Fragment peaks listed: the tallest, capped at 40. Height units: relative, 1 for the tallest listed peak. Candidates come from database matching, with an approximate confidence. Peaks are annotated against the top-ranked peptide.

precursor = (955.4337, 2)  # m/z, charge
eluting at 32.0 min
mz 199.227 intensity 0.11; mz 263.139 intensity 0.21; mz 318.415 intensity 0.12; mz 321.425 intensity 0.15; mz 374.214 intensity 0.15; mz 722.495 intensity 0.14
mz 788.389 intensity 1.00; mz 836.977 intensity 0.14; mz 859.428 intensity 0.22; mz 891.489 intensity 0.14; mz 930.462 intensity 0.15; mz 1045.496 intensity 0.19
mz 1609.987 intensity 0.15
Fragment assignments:
374.214 → y3 +AQR
788.389 → y7
859.428 → y8 +A
930.462 → y9 +A
1045.496 → y10 +D
Candidates:
1) SILQEM[Oxidation]M[Oxidation]DAAPTSEAQR, high
Mods: oxidation on M6 and oxidation on M7; Elemental formula: C76H128N22O31S2; Calculated mass: 1908.8557 Da; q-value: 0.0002; Source protein: ABC transporter, ATP-binding protein (CT0375, Q8KFF2); Position in protein: 420-436; Observed mass: 1908.853 Da

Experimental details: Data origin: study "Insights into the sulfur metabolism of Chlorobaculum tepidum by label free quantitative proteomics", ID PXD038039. The sample derives from Chlorobaculum tepidum TLS. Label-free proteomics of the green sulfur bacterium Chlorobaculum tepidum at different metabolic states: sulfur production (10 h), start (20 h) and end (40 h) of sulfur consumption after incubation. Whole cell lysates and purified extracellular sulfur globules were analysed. Sample details: material: extracellular sulfur globules; time: 20 hours post incubation. The digest was prepared with trypsin. Fragmentation was carried out by HCD.